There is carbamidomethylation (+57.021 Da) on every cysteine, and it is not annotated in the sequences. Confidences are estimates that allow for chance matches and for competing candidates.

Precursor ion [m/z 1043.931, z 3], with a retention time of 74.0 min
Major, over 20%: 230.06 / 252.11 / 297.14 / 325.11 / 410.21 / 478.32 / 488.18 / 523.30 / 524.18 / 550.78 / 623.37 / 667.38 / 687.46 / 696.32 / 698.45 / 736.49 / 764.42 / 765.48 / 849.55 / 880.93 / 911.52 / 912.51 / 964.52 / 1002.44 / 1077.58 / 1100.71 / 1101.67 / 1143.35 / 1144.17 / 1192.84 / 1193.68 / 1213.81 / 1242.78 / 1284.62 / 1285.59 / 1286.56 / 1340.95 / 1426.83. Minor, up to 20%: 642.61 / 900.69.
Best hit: NDEELNK(+8)LLGGVTIAQGGVLPNIQAVLLPK(+8)
Confidence: high
Modified residues: a heavy SILAC label on K7 and a heavy SILAC label on K30
Cleavages seen: 11 of 29
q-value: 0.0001
Measured neutral mass: 3128.771 Da
Annotation: y10 = 1100.71, b9 = 1077.58, y10 M+1 = 1101.67, y11 = 1213.81, b2 = 230.06, y10++ = 550.78, y14 = 1426.83, y2 = 252.11, b8 = 964.52, y18-H2O++ = 911.52, b4 = 488.18, b13++ = 696.32, y4 = 478.32, b17++ = 880.93, b18-H2O++ = 900.69

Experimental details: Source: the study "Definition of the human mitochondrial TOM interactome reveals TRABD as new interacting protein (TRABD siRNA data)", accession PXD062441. Organism(s): Homo sapiens. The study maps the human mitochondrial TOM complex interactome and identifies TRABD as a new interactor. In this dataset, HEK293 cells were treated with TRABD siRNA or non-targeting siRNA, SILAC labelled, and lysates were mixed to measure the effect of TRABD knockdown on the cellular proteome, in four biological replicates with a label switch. Sample conditions: strain: HEK293 Flp-In T-REx; material: whole cell lysate; medium: SILAC DMEM high glucose with 10% dialyzed FBS; time: 72 h after siRNA transfection; silac mix: TRABD siRNA versus non-targeting siRNA. Proteins were subjected to digestion with trypsin. The instrument in this experiment was Orbitrap Ascend; ions were fragmented by HCD. Fragment m/z values are accurate only to about 0.5.